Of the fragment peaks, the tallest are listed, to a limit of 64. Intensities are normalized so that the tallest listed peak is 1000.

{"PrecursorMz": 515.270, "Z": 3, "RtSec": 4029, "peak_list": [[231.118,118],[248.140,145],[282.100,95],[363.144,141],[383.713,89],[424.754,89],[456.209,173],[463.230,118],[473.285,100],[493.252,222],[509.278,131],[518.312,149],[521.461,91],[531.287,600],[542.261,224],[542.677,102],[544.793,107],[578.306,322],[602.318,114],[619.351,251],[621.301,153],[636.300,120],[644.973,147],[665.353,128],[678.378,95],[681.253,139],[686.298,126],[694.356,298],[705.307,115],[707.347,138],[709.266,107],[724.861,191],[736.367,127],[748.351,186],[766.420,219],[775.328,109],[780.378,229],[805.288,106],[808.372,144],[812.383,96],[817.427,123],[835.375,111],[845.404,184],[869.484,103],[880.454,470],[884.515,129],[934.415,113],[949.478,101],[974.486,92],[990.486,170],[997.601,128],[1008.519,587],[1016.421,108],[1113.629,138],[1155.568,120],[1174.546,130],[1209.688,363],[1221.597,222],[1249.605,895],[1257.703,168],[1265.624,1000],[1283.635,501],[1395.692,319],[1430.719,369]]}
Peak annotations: 1265.624 y10-H2O | 1008.519 y8 | 1283.635 y10 | 880.454 y7 | 1430.719 y11 | 578.306 y9++ | 619.351 y5 | 766.420 y6 | 518.312 y4 | 707.347 y11-NH3++ | 509.278 parent-H2O+++ | 1155.568 y9 | 602.318 y5-NH3 | 383.713 y6++
Peptide call: IFQFQNFTNTRK (prob. 99%)
Modified residues: none
Formula: C71H106N20O19
Bonds covered: 8 of 11
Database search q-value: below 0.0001

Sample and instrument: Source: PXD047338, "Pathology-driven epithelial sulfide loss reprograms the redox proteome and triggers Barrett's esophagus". The sample was prepared from Homo sapiens. Experimental condition: material: esophageal biopsy. Cleaved with trypsin. What were the spectra measured on? timsTOF Pro 2.